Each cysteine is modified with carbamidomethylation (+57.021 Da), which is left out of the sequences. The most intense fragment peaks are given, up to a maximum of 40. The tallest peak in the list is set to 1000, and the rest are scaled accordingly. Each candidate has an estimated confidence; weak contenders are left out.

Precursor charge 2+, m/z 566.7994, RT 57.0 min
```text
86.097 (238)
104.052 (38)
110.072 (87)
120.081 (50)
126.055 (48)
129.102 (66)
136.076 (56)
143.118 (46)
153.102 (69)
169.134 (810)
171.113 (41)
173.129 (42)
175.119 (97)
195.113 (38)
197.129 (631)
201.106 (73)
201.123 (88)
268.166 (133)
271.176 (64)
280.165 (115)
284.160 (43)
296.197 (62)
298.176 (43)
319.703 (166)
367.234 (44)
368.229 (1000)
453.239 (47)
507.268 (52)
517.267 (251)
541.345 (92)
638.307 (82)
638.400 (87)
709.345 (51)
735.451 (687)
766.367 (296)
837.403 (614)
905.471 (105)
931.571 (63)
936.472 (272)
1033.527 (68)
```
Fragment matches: 175.119 y1 +R; 507.268 y4 +FAN; 638.307 y5 +M; 709.345 y6 +A; 766.367 y7 +G; 837.403 y8 +A; 936.472 y9 +V; 1033.527 y10 +P; 517.267 y10²⁺; 197.129 b2 +VP; 296.197 b3 +V; 367.234 b4 +A; 169.134 a2; 143.118 int. VA-CO; 171.113 int. VA; 268.166 int. PVA; 104.052 Imm-M; 120.081 Imm-F
Proposed peptide: VPVAGAMFANR [high, 99%]
Modified residues: none; Chemical formula: C50H81N15O13S; Theoretical neutral mass: 1131.5859 Da; Cleavages seen: 8 of 10; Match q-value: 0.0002; Neutral mass: 1131.584 Da

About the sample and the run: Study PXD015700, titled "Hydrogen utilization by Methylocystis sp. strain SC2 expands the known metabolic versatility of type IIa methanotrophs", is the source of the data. Organism of origin: Methylocystis hydrogenophila. Recorded for this sample: strain: SC2; material: cells. The enzyme used for digestion was trypsin. The measurements were made on Q Exactive.